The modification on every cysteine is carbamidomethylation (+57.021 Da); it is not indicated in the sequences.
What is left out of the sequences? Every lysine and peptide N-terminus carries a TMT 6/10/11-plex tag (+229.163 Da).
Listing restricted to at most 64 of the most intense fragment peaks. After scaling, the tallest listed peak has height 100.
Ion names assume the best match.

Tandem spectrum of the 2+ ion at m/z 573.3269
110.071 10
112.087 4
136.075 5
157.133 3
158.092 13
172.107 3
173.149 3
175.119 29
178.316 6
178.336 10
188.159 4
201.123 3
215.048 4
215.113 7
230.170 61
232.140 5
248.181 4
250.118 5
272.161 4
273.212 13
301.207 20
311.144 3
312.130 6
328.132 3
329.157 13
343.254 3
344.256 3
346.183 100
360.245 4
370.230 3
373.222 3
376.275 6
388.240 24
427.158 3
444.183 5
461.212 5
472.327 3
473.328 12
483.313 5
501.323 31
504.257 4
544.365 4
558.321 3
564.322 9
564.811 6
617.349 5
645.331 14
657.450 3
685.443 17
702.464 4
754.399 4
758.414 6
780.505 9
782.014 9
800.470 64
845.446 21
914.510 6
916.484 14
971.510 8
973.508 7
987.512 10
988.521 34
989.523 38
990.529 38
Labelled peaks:
* 175.119 = y1+ +R
* 232.140 = y2+ +G
* 346.183 = y3+ +N
* 461.212 = y4+ +D
* 645.331 = y6+ +AI
* 758.414 = y7+ +I
* 845.446 = y8+ +S
* 301.207 = b1+ +A
* 388.240 = b2+ +S
* 501.323 = b3+ +I
* 685.443 = b5+ +AI
* 800.470 = b6+ +D
* 914.510 = b7+ +N
* 158.092 = y1-NH3+
* 215.113 = y2-NH3+
* 329.157 = y3-NH3+
* 444.183 = y4-NH3+
* 370.230 = b2-H2O+
* 483.313 = b3-H2O+
* 273.212 = a1+
* 360.245 = a2+
* 473.328 = a3+
* 657.450 = a5+
* 564.322 = prec-H2O++
* 564.811 = prec-NH3++
* 201.123 = internal SI
* 272.161 = internal SIA
* 112.087 = immonium R-NH3
* 230.170 = whole tag
Best match: ASIAIDNGR
P(correct): 0.99
Modifications: only the fixed ones; Calculated monoisotopic mass: 1144.6403 Da; Cleavages seen: 7 of 8; Protein match: Zinc finger CCHC-type and RNA-binding motif-containing protein 1 (ZCRB1, Q8TBF4); Protein positions: 83-91; Measured neutral mass: 1144.639 Da; Order not fixed by the main ion series: A4-I5

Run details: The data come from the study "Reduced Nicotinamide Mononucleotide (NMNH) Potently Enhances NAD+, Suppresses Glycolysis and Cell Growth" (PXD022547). Organism of origin: Homo sapiens. Conditions of this sample: material: cultured cells. Peptides were generated by digestion with trypsin. The peptide ions were fragmented by HCD; the mass spectrometer was Orbitrap Fusion Lumos.